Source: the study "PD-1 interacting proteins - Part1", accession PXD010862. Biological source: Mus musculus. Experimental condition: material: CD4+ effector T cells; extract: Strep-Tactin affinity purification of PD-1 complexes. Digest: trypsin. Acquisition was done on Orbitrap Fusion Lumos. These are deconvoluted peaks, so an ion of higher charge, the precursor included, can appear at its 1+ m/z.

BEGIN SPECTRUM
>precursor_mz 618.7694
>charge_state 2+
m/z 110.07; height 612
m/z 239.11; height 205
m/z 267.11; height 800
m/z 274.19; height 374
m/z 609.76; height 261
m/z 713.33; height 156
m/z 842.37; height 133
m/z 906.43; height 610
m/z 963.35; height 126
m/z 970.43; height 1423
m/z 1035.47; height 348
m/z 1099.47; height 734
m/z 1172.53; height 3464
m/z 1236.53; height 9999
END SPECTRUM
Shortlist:
- HEQEYM(ox)EVR	99%
Formula: C51H77N15O19S; Monoisotopic mass: 1235.5241 Da; Error: +0.1 ppm; Matched intensity: 82%; Bonds covered: 5 of 8; Protein match: Transmembrane emp24 domain-containing protein 2 (Tmed2, Q9R0Q3); Position in protein: 146-154; Organism: Mus musculus; Measured neutral mass: 1235.524 Da; Residues the ladder does not order: Y5-E7, V8-R9
Fragment assignments:
ion	m/z
y2	274.19
y5	713.33
y6	842.37
y7	970.43
y8	1099.47
b2	267.11
b7	963.35
y7-64	906.43
y8-64	1035.47
a2	239.11
parent-18^2+	609.76
parent	1236.53
H immonium	110.07